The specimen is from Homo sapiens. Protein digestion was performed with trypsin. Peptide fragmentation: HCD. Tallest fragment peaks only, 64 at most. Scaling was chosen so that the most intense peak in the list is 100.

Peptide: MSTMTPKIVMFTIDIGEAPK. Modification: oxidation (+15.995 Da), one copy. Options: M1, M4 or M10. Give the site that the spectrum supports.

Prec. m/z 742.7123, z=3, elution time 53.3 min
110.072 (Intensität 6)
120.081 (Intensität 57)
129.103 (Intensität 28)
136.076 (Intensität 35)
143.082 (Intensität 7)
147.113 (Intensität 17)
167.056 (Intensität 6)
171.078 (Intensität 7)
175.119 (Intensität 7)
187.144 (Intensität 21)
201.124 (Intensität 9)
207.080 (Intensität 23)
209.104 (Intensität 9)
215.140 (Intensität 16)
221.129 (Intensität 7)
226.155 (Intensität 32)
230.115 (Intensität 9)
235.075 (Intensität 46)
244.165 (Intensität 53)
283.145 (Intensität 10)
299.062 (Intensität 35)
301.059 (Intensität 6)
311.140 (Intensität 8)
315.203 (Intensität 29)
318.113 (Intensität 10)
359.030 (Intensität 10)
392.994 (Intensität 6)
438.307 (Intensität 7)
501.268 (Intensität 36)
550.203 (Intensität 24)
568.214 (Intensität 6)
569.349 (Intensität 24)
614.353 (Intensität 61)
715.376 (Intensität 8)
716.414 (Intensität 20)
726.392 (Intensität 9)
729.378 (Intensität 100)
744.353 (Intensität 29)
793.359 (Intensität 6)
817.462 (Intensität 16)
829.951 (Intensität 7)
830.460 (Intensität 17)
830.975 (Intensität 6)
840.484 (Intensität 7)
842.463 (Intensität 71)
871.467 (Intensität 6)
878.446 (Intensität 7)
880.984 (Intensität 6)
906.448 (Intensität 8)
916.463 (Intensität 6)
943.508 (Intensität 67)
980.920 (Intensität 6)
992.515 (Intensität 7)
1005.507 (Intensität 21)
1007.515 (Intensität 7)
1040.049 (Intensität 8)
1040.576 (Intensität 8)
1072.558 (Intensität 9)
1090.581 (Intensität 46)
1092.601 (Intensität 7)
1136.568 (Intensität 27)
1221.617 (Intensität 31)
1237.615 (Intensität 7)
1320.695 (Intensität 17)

M1 carries the modification: M(ox)STMTPKIVMFTIDIGEAPK. Putting the modification on M1 matches b2+ at 235.075 and y19++ at 1040.049; putting it on M4 does not. Modification at M1 explains b2+ at 235.075, b9+ at 1005.507 and y11+ at 1221.617; modification at M10 does not.

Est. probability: 0.98
Peak identities: 729.378 -> y7+; 842.463 -> y8+; 943.508 -> y9+; 614.353 -> y6+; 120.081 -> immonium F; 244.165 -> y2+; 235.075 -> b2+; 1090.581 -> y10+; 501.268 -> y5+; 226.155 -> y2-H2O+; 1221.617 -> y11+; 315.203 -> y3+; 129.103 -> y1-H2O+; 1136.568 -> b10+; 550.203 -> b5-H2O+; 569.349 -> internal PKIVM; 207.080 -> a2+; 187.144 -> internal TI-CO; 1005.507 -> b9+; 716.414 -> internal PKIVMF; 147.113 -> y1+; 1320.695 -> y12+; 215.140 -> internal TI; 318.113 -> b3-H2O+; 1072.558 -> y10-H2O+; 906.448 -> b8+; 1040.049 -> y19++; 438.307 -> internal PKIV; 171.078 -> b2-CH4SO+; 878.446 -> a8+; 793.359 -> b7+; 568.214 -> b5+